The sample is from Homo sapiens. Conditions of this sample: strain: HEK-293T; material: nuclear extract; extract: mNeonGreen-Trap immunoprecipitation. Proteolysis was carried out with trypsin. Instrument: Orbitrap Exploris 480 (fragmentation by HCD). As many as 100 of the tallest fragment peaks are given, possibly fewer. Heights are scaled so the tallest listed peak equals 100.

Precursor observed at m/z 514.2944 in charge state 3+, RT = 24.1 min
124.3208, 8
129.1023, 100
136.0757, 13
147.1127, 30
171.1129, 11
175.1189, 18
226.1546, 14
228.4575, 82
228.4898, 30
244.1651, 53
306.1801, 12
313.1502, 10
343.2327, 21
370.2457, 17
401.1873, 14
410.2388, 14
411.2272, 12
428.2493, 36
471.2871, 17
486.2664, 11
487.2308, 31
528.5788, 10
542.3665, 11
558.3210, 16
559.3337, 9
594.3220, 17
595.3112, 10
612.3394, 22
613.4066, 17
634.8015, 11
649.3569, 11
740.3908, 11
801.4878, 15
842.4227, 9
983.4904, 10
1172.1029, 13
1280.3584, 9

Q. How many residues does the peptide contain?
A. Length: 15 residues.

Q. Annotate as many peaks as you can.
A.
y1-H2O: 129.1023
y2: 244.1651
b4: 428.2493
y1: 147.1127
b6: 612.3394
y3: 343.2327
int. AAKV: 370.2457
y6: 613.4066
b6-H2O: 594.3220
y8: 801.4878
y2-H2O: 226.1546
b4-H2O: 410.2388
b4-NH3: 411.2272
b7: 740.3908
y5: 542.3665
b13^2+: 649.3569
int. PSQ: 313.1502
b6-NH3: 595.3112

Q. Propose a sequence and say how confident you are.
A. KGLEPSQSTAAKVPK (99%)

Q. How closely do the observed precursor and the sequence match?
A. Error -0.4 ppm vs. calculated m/z 514.2946.